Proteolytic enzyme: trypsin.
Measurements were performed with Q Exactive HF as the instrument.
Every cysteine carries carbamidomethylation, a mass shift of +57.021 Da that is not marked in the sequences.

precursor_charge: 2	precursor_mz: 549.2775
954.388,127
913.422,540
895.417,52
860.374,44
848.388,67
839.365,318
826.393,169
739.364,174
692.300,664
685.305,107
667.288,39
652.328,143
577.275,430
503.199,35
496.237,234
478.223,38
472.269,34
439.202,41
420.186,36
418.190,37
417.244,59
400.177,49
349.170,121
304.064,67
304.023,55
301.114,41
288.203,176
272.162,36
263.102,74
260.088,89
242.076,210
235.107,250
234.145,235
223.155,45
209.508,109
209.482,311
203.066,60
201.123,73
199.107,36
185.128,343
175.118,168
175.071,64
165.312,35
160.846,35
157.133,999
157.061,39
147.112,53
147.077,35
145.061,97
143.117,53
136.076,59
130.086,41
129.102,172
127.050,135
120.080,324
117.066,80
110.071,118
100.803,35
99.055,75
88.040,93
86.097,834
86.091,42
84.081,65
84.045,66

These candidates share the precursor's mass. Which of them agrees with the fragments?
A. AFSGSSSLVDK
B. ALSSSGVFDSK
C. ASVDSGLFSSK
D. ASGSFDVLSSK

B
A count of matched b and y ions gives 1 for A, 10 for B, 2 for C and 2 for D.

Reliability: high, 99%
Ions assigned: 147.112 [y1] | 234.145 [y2] | 349.170 [y3] | 496.237 [y4] | 652.328 [y6] | 739.364 [y7] | 826.393 [y8] | 913.422 [y9] | 185.128 [b2] | 272.162 [b3] | 129.102 [y1-H2O] | 130.086 [y1-NH3] | 478.223 [y4-H2O] | 895.417 [y9-H2O] | 157.133 [a2] | 147.077 [int SS-CO] | 157.061 [int SS-H2O] | 175.071 [int SS] | 201.123 [int LS] | 203.066 [int DS] | 235.107 [int FD-CO] | 263.102 [int FD] | 84.081 [K-NH3 immonium] | 86.097 [L/I immonium] | 88.040 [D immonium] | 120.080 [F immonium]
Probable co-eluting peptide: GSDFDCELR (2+), giving 145.061 [b2] | 175.118 [y1] | 260.088 [b3] | 288.203 [y2] | 417.244 [y3] | 577.275 [y4] | 692.300 [y5] | 839.365 [y6]